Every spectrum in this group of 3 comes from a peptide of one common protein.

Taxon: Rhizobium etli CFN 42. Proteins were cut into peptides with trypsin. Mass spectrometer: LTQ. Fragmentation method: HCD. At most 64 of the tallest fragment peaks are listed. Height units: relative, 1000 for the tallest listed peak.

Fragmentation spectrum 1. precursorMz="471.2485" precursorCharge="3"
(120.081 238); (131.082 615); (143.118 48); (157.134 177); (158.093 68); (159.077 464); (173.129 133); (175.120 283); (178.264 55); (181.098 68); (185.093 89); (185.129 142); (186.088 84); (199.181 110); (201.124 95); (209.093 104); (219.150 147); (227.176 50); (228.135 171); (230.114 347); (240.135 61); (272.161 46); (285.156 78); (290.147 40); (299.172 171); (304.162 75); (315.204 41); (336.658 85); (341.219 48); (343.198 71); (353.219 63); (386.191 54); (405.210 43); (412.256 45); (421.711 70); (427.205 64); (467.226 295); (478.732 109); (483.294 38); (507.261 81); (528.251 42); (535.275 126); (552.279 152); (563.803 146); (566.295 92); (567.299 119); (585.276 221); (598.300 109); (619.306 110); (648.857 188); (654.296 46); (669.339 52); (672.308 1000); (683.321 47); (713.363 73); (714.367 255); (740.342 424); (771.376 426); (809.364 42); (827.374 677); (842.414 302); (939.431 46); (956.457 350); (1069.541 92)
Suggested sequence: SAALLNAVSGTHDR, confident, 99%
Ions assigned: y6 (672.308), a2 (131.082), b2 (159.077), y7 (771.376), y9 (956.457), b3 (230.114), y8 (842.414), y1 (175.120), y5 (585.276), AL-CO internal (157.134), LNA internal (299.172), LN internal (228.135), AL internal (185.129), y10(2+) (535.275), LL-CO internal (199.181), y9(2+) (478.732), y10 (1069.541), y6(2+) (336.658), NA internal (186.088), NAV internal (285.156), b4 (343.198), y8(2+) (421.711), y1-NH3 (158.093), y3 (427.205), y7(2+) (386.191), LL internal (227.176), LLN internal (341.219), y6-H2O (654.296), y9-NH3 (939.431), ALLN internal (412.256), y4 (528.251), a4 (315.204), y2 (290.147)

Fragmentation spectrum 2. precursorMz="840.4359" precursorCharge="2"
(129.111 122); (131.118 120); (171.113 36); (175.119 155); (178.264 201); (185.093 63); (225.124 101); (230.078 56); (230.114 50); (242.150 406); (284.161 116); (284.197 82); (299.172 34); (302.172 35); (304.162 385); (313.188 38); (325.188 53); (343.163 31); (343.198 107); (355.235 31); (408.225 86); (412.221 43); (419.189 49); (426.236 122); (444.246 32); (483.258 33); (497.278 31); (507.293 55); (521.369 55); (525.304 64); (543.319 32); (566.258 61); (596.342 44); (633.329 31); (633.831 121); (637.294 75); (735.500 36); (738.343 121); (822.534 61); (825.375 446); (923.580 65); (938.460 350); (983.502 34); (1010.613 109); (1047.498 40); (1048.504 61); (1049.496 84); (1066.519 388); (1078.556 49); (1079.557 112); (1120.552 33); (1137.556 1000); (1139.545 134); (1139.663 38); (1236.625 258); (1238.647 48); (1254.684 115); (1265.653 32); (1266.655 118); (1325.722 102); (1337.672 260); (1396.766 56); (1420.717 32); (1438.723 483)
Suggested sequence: LQTTVAQLSTAFDER, confident, 99%
Ions assigned: y10 (1137.556), y13 (1438.723), y7 (825.375), b2 (242.150), y9 (1066.519), y2 (304.162), y8 (938.460), y12 (1337.672), y11 (1236.625), y1 (175.119), b4-H2O (426.236), y6 (738.343), TTV-H2O internal (284.161), b3 (343.198), b2-NH3 (225.124), y9-NH3 (1049.496), y5 (637.294), b5-H2O (525.304), y4 (566.258), y9-H2O (1048.504), b3-H2O (325.188), QT internal (230.114), y3 (419.189), b6-H2O (596.342), AQL internal (313.188), VA internal (171.113), TTV internal (302.172), VAQ internal (299.172), b5 (543.319), y13-H2O (1420.717), b4 (444.246)

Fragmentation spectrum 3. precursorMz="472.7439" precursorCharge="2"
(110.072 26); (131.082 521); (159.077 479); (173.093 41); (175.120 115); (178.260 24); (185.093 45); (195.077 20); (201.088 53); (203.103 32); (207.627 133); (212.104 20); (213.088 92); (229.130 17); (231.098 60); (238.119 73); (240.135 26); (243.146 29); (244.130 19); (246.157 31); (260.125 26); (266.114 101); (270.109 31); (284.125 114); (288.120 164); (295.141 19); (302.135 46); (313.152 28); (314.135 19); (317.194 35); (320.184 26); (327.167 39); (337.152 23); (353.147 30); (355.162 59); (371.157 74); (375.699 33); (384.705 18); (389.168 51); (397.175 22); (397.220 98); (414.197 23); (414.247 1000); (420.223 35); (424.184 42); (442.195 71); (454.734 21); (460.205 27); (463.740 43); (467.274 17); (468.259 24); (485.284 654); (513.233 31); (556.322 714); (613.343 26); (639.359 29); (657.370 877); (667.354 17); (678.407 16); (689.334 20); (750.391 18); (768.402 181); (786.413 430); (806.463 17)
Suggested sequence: SAETAAPAAR, confident, 99%
Ions assigned: y4 (414.247), y7 (657.370), y6 (556.322), y5 (485.284), a2 (131.082), b2 (159.077), y8 (786.413), y8-H2O (768.402), b3 (288.120), y1 (175.120), AET-H2O internal (284.125), y4-NH3 (397.220), ET-H2O internal (213.088), b4-H2O (371.157), b5-H2O (442.195), ET internal (231.098), AE internal (201.088), b4 (389.168), AET internal (302.135), prec-H2O(2+) (463.740), TA internal (173.093), y9-H2O(2+) (420.223), y3 (317.194), ET-CO internal (203.103), y2 (246.157), b3-H2O (270.109), b6-H2O (513.233), y7-H2O (639.359), y5(2+) (243.146), b5 (460.205), y7-H2O(2+) (320.184), AAP internal (240.135), a3 (260.125), y5-NH3 (468.259), TAA internal (244.130), y8-H2O(2+) (384.705), y2-NH3 (229.130)

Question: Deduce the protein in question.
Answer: Hypothetical conserved protein (RHE_CH02340, Q2K7R6).